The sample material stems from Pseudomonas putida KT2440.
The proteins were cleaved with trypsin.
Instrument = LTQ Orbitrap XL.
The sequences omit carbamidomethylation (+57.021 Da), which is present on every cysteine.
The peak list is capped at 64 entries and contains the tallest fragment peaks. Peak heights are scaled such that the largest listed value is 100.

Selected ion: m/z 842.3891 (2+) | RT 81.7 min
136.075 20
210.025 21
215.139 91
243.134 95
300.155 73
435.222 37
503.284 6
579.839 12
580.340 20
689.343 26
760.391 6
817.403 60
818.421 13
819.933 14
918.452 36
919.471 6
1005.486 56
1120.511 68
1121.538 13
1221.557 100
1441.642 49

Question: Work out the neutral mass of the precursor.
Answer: The value is 1682.764 Da, the product of (m/z − 1.00728) and 2.

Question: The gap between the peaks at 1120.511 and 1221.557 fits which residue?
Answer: Gap 101.046: threonine (T), residue mass 101.048.

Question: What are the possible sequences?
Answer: {"IEGYTDSTGAGEENLK": 0.95}

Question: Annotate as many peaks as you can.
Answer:
y12: 1221.557
b2: 243.134
a2: 215.139
b3: 300.155
y11: 1120.511
y8: 817.403
y10: 1005.486
y14: 1441.642
y9: 918.452
y6: 689.343
immonium Y: 136.075
y4: 503.284

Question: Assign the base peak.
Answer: The ion y12 gives the peak at m/z 1221.557; it corresponds to the last 12 residues (TDSTGAGEENLK), charge 1+.

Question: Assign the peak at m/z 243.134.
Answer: The ion b2 gives the peak at m/z 243.134; it corresponds to the first 2 residues (IE), charge 1+.

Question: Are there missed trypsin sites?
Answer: Count: 0.